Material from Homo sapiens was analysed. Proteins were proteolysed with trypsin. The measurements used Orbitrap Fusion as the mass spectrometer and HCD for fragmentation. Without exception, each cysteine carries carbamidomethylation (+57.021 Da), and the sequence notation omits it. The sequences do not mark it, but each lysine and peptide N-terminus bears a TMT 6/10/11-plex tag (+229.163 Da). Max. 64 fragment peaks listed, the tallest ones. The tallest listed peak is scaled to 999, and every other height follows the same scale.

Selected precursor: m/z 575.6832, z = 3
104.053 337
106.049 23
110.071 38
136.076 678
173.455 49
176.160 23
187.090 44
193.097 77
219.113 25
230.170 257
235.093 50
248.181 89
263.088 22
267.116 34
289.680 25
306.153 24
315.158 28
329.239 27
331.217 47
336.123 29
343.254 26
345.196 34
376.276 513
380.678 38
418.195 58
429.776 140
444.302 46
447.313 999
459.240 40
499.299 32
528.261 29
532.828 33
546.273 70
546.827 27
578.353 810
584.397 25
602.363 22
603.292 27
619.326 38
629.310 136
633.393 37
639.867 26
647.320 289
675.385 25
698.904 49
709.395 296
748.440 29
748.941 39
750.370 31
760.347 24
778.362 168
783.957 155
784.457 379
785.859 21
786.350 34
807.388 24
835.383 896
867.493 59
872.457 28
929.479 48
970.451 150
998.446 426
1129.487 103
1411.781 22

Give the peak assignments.
y1 +K (376.276) | y2 +A (447.313) | y3 +W (633.393) | y5 +SF (867.493) | y8++ +GKD (698.904) | b1 +V (329.239) | b4++ +GKD (429.776) | b6++ +SF (546.827) | b7++ +W (639.867) | b8++ +A (675.385) | tag ion (230.170)

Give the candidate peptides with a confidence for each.
VGKDSFWAK
ID confidence: very strong, 99%
Also possible: n/a

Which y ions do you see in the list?
y1, y2, y3, y5 and y8.